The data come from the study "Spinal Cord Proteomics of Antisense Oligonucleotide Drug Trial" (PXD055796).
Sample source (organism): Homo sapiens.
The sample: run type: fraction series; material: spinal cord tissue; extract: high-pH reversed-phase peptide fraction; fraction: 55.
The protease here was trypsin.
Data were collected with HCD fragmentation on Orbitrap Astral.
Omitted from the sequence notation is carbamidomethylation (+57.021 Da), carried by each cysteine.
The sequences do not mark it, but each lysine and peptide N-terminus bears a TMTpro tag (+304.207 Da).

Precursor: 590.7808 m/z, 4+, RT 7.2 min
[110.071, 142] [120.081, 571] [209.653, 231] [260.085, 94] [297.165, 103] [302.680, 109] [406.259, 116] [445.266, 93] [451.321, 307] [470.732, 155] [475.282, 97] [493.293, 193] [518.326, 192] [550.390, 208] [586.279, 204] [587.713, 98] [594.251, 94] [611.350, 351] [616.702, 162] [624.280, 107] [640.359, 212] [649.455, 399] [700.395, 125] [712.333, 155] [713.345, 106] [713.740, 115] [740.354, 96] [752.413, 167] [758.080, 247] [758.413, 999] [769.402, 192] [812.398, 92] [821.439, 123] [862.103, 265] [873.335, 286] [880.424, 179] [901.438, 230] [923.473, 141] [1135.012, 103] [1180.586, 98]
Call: TSFEDGSGECEVFCK, probability 99%
Mods: only the fixed ones
Calculated mass: 2359.0957 Da
Error: -0.7 ppm
Explained intensity: 42%
Cleavages seen: 7 of 14
From protein: Heat shock 70 kDa protein 4L (HSPA4L, O95757)
Protein positions: 408-422
Neutral mass: 2359.094 Da
Order taken from the database: D5-V12
Peak identities: 451.321 y1, 611.350 y2, 758.413 y3, 406.259 b1, 493.293 b2, 640.359 b3, 769.402 b4, 475.282 b2-H2O, 586.279 precursor-H2O^4, 260.085 internal DGS, 120.081 immonium F